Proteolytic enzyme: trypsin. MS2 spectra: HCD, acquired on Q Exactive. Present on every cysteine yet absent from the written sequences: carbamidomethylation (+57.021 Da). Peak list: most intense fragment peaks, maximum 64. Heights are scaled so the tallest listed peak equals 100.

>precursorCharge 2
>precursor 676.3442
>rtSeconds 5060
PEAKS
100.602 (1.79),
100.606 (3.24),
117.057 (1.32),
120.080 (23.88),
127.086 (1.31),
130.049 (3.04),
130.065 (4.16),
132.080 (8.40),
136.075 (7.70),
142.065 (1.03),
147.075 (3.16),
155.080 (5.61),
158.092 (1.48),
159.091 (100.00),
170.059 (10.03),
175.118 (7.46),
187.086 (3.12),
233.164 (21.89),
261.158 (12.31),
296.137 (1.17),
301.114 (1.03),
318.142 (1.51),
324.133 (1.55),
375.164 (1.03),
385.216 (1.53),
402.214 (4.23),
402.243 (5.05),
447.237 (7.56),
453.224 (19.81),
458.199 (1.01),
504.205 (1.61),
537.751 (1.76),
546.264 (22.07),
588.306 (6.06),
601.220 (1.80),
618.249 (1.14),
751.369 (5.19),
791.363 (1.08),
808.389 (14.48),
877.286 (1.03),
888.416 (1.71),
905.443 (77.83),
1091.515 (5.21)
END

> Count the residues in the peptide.
The peptide is 11 residues long.

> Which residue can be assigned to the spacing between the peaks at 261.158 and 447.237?
The gap is 186.079, which matches tryptophan (W), residue mass 186.079.

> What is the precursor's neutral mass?
Neutral mass: 1350.674 Da; formula: (m/z − 1.00728) × 2.

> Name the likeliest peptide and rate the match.
FLWPGYGENIR (99%)

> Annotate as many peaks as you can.
159.091 [immonium W], 905.443 [y8], 120.080 [immonium F], 546.264 [y9^2], 233.164 [a2], 453.224 [y8^2], 808.389 [y7], 261.158 [b2], 136.075 [immonium Y], 447.237 [b3], 175.118 [y1], 588.306 [y5], 155.080 [int PG], 1091.515 [y9], 751.369 [y6], 402.243 [y3], 537.751 [y9-NH3^2], 888.416 [y8-NH3], 504.205 [int PGYGE], 385.216 [y3-NH3], 318.142 [int PGY], 158.092 [y1-NH3], 127.086 [int PG-CO], 618.249 [int PGYGEN], 791.363 [y7-NH3], 375.164 [int PGYG], 301.114 [int GEN]

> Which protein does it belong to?
Phosphoenolpyruvate carboxykinase [GTP] (bma-pck-1, A0A0J9XT10), residues 595 to 605.